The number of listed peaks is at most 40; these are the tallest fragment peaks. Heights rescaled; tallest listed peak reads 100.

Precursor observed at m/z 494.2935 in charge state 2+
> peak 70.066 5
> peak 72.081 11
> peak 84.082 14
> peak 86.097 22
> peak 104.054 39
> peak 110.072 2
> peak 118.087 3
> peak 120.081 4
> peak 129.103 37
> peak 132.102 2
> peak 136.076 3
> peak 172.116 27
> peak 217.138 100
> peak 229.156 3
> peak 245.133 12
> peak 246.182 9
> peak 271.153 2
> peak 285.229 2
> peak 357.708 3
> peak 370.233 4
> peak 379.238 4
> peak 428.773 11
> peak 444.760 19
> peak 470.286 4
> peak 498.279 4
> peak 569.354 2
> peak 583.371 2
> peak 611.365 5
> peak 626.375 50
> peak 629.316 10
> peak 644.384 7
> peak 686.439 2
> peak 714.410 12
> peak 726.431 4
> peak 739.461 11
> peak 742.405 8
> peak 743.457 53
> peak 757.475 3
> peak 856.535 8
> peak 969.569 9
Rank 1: MLGGRNIKV
Match probability: 99%
Modifications: none
Calculated monoisotopic mass: 986.5695 Da
Precursor error: +3.0 ppm
Source protein: Poly(U)-binding-splicing factor PUF60 (PUF60, Q9UHX1)
Location: 194-202
Protein's organism: Homo sapiens
Order taken from the database: G4-N6
Peaks accounted for: a2 217.138; y7 743.457; immonium M 104.054; immonium L/I 86.097; immonium K-17 84.082; a7 714.410; b2 245.133; y8^2+ 428.773; immonium V 72.081; b6 629.316; y2 246.182; b7 742.405; y8 856.535; y7-17 726.431; y1 118.087; y2-17 229.156; y6 686.439; RN internal 271.153

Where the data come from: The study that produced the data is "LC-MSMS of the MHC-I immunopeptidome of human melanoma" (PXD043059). Organism of origin: Homo sapiens. Experimental condition: extract: MHC class I immunoprecipitated peptides. The samples were not digested with a protease. Recorded on orbitrap.